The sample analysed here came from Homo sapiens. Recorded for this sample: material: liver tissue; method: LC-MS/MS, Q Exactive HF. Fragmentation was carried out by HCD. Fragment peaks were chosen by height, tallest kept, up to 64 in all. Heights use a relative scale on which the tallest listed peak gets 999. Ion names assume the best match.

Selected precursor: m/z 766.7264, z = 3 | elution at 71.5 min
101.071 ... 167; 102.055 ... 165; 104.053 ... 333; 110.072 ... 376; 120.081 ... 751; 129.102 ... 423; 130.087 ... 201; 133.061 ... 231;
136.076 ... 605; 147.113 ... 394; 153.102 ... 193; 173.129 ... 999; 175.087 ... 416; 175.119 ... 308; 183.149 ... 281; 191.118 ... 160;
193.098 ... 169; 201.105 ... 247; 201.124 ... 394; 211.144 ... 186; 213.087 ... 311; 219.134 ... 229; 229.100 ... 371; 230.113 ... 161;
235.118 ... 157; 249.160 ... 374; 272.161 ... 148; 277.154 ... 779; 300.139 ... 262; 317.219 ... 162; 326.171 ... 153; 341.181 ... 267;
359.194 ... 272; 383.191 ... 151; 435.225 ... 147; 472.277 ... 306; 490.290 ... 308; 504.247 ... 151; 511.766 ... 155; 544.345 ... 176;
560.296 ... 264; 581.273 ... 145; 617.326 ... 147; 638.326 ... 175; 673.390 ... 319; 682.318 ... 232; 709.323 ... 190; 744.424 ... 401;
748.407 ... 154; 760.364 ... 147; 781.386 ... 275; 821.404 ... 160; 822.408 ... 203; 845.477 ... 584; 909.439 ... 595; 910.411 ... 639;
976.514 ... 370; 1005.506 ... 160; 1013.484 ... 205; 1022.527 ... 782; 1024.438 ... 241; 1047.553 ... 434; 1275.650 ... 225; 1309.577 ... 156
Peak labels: 147.113 [y1 +K], 317.219 [y3 +AV], 544.345 [y5 +NL], 673.390 [y6 +E], 744.424 [y7 +A], 845.477 [y8 +T], 976.514 [y9 +M], 1047.553 [y10 +A], 1275.650 [y12 +PM], 638.326 [y12(2+)], 201.124 [b2 +SL], 682.318 [b6], 781.386 [b7 +V], 909.439 [b8 +Q], 1022.527 [b9 +L], 511.766 [b9(2+)], 560.296 [b10(2+) +P], 129.102 [y1-18], 130.087 [y1-17], 1005.506 [b9-17], 173.129 [a2], 183.149 [LP-28 internal], 201.105 [PM-28 internal], 211.144 [LP internal], 229.100 [PM internal], 300.139 [PMA internal], 101.071 [Q immonium], 102.055 [E immonium], 104.053 [M immonium], 110.072 [H immonium]
Call: SLTDQHVQLPMAMTAENLAVK picked at isotope +1 - fairly confident
Formula: C98H165N27O32S2 | Explained intensity: 53% | Order taken from the database: S1-L2, T3-H6, N17-L18, A19-V20